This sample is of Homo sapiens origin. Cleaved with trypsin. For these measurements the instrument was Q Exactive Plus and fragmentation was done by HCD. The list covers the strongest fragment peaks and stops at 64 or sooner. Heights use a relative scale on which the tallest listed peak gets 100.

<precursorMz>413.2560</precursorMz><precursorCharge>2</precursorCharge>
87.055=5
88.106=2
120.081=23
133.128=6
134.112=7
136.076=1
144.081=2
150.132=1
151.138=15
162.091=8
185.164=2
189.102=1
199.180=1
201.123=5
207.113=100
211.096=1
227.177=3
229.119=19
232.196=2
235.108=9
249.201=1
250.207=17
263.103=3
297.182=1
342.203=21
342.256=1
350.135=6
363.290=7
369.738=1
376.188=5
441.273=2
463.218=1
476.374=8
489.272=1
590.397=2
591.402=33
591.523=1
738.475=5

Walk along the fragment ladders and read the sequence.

Precursor: m/z 413.2560; charge: 2+; neutral mass: 824.497 Da.

Beginning at water plus a proton (19.018), read the y ions from the C-terminus:
y1 151.138: +132.120 = K(+4.03)
y2 250.207: +99.069 = V
y3 363.290: +113.083 = L/I
y4 476.374: +113.084 = L/I
y5 591.402: +115.028 = D
y6 738.475: +147.073 = F
Between the last y ion and the whole peptide (MH+): 87.03 = S

For the b series, read from the N-terminus and start from a proton (1.007):
b2 235.108: +234.101 = possibly A + Y, or F + S, or H + P
b3 350.135: +115.027 = D
b4 463.218: +113.083 = L/I
Last b ion to whole peptide (MH+, less water): 344.28 = a stretch that the mass alone does not identify

Calculated mass 824.495 Da; matched peptide SFDLLVK(+4). The ladders do not distinguish L from I.

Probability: 99%
What each peak is: 120.081 [imm(F)] | 133.128 [y1-H2O] | 134.112 [y1-NH3] | 151.138 [y1] | 199.180 [int LL-CO] | 201.123 [int DL-CO] | 207.113 [a2] | 227.177 [int LL] | 229.119 [int DL] | 232.196 [y2-H2O] | 235.108 [b2] | 250.207 [y2] | 263.103 [int FD] | 342.203 [int DLL] | 350.135 [b3] | 363.290 [y3] | 369.738 [y6^2+] | 376.188 [int FDL] | 441.273 [int DLLV] | 463.218 [b4] | 476.374 [y4] | 489.272 [int FDLL] | 591.402 [y5] | 738.475 [y6]